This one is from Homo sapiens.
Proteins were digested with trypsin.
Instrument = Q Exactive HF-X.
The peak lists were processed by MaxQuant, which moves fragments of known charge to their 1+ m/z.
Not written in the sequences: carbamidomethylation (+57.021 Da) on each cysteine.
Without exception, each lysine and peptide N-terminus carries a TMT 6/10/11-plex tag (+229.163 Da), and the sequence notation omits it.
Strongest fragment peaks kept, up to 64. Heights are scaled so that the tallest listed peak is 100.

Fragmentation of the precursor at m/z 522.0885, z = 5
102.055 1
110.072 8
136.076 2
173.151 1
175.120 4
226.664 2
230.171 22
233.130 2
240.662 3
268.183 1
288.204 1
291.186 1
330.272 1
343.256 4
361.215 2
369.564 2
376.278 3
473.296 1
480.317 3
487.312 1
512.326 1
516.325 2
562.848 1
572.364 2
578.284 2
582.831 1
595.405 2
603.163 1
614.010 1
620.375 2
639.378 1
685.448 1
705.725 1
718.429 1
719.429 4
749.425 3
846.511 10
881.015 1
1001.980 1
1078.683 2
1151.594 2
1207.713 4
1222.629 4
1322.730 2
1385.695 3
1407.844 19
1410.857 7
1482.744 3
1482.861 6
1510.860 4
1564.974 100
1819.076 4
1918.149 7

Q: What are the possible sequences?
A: IHTGEKPYACLECGKR
Probability correct: 99%

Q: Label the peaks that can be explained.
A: 175.120 = y1; 749.425 = y4; 1151.594 = y7; 1222.629 = y8; 1385.695 = y9; 1482.744 = y10; 614.010 = y11+++; 343.256 = b1; 480.317 = b2; 240.662 = b2++; 291.186 = b3++; 562.848 = b6++; 620.375 = b4-H2O; 102.055 = E immonium; 110.072 = H immonium; 136.076 = Y immonium; 230.171 = tag ion

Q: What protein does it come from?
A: Zinc finger protein 787 (ZNF787, Q6DD87), residues 115 to 130.

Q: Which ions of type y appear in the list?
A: y1, y4, y7, y8, y9, y10 and y11.

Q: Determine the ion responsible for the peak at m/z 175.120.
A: Peak m/z 175.120 -> y1: the last residue (R), charge 1+.